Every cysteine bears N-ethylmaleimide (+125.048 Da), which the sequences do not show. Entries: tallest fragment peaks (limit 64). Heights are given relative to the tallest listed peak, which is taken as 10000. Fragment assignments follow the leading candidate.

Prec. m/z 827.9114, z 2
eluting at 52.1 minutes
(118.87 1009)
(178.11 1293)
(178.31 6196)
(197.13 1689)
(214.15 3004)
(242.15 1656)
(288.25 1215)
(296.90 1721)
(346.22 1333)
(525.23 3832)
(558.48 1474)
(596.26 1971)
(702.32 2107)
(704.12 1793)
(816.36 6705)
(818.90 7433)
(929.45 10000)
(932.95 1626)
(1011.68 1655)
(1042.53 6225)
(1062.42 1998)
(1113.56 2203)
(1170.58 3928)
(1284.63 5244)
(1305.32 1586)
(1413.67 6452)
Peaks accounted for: 702.32 -> y6, 816.36 -> y7, 929.45 -> y8, 1042.53 -> y9, 1113.56 -> y10, 1170.58 -> y11, 1284.63 -> y12, 1413.67 -> y13, 242.15 -> b2, 525.23 -> b5-17, 596.26 -> b6-17, 214.15 -> a2, 818.90 -> parent-18^2
Assignment: QLENGAILNGGYSYR
Estimated probability: 0.99
PTMs: none | Molecular formula: C72H111N21O24 | Error: -1.7 ppm | Cleavages seen: 8 of 14 | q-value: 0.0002 | Order not shown by the fragments: Q1-L2, G10-R15

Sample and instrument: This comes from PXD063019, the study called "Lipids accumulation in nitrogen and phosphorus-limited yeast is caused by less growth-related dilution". The study covers Yarrowia lipolytica and Rhodotorula toruloides. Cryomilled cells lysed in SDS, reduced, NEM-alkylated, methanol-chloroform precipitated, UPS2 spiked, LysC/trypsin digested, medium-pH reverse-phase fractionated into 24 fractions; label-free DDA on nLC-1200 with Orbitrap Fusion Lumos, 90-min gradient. Sample conditions: strain: IFO0880; material: cells; method: label-free data-dependent acquisition, Orbitrap Fusion Lumos. Digestion of the proteins employed trypsin. These are HCD spectra.